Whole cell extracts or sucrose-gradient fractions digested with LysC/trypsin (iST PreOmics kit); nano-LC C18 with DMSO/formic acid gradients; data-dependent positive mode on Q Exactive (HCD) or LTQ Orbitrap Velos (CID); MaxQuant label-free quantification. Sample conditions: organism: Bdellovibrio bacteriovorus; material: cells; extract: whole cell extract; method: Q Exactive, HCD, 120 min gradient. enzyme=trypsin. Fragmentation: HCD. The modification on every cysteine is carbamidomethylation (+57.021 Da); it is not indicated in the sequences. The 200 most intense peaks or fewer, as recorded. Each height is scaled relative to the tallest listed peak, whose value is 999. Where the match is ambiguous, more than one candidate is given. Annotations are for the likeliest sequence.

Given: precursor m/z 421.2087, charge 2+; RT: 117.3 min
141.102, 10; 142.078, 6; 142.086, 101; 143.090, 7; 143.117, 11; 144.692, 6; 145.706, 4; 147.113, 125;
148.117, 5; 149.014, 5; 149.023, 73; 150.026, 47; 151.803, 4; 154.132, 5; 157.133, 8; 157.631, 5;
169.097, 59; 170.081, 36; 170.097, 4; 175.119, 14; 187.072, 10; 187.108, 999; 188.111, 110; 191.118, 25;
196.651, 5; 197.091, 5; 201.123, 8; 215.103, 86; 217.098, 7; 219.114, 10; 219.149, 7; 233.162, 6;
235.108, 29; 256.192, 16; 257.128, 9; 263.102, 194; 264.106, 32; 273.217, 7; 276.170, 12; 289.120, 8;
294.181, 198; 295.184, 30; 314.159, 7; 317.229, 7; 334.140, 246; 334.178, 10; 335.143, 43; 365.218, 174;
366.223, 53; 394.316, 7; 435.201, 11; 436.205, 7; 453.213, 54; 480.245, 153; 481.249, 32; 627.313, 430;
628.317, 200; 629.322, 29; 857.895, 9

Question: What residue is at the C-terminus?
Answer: K, lysine.

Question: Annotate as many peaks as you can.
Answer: [(187.108, "a2"), (627.313, "y5"), (334.140, "internal FDA"), (628.317, "y5 iso1"), (294.181, "y2"), (263.102, "internal FD"), (365.218, "y3"), (480.245, "y4"), (147.113, "y1"), (188.111, "a2 iso1"), (215.103, "b2"), (366.223, "y3 iso1"), (335.143, "internal FDA iso1"), (264.106, "internal FD iso1"), (481.249, "y4 iso1"), (295.184, "y2 iso1"), (235.108, "internal FD-CO"), (629.322, "y5 iso2"), (191.118, "internal AF-CO"), (276.170, "y2-H2O"), (334.178, "a3"), (187.072, "internal DA"), (219.114, "internal AF"), (314.159, "y5(2+)"), (148.117, "y1 iso1"), (197.091, "b2-H2O")]

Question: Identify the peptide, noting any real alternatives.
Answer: DVFDAFK [near certain, 99%]

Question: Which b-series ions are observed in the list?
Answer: b2.

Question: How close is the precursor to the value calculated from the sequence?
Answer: The m/z should be 421.2082 in theory, so the error is +1.3 ppm.

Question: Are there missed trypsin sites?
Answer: No.

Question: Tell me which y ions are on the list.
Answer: y1, y2, y3, y4 and y5.